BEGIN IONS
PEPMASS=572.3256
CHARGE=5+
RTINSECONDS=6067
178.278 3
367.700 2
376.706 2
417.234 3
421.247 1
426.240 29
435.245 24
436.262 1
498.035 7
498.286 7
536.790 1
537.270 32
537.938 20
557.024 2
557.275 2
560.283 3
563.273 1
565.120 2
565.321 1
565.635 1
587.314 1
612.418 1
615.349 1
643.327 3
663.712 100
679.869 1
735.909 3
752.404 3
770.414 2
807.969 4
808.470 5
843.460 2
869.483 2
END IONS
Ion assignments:
y19+++: 663.712
b8+: 770.414
b9+ +V: 869.483
b9++: 435.245
b8-H2O+: 752.404
b8-H2O++: 376.706
b9-H2O++: 426.240
Candidate peptides: {"RLGSPATSVPGM[+15.9949]GLHPPGPPLARPILPR": "55%"}

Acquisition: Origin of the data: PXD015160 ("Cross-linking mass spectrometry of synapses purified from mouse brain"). The sample is from Mus musculus. Cross-linking mass spectrometry of mouse hippocampal synaptosomes cross-linked with DSSO to map synaptic protein complexes. Three biologically independent replicates were analysed, each fractionated by strong cation exchange. Experimental condition: material: hippocampal synaptosomes; treatment: DSSO cross-linking. The enzyme used for digestion was trypsin. Recorded with CID fragmentation (instrument: LTQ Orbitrap).